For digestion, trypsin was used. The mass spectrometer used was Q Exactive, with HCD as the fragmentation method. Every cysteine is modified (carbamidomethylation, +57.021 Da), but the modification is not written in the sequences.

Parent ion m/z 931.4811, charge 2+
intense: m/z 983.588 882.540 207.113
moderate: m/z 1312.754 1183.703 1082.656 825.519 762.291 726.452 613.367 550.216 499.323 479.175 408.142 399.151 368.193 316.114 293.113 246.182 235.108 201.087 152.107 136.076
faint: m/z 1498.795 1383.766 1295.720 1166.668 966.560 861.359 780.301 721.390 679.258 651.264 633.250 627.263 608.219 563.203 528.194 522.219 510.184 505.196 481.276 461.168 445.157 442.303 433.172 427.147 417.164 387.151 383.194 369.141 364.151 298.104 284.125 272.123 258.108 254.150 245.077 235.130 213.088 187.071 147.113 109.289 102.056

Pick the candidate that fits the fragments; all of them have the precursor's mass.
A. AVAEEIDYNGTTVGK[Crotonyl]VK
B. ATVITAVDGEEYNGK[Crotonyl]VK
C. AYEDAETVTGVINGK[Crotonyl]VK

(C)

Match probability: 0.99
Labelled peaks:
y1 147.113
y2 246.182
y3 442.303
y4 499.323
y5 613.367
y6 726.452
y7 825.519
y8 882.540
y9 983.588
y10 1082.656
y11 1183.703
y12 1312.754
b2 235.108
b3 364.151
b4 479.175
b5 550.216
b6 679.258
b7 780.301
y9-17 966.560
y11-17 1166.668
y12-17 1295.720
b4-18 461.168
b7-18 762.291
b8-18 861.359
a2 207.113
a5 522.219
a6 651.264
internal DA 187.071
internal AE 201.087
internal ED 245.077
internal GK[Crotonyl] 254.150
internal YE 293.113
internal EDA-18 298.104
internal EDA 316.114
internal NGK[Crotonyl] 368.193
internal YED 408.142
internal DAET 417.164
internal EDAE 445.157
internal INGK[Crotonyl] 481.276
imm(E) 102.056
imm(Y) 136.076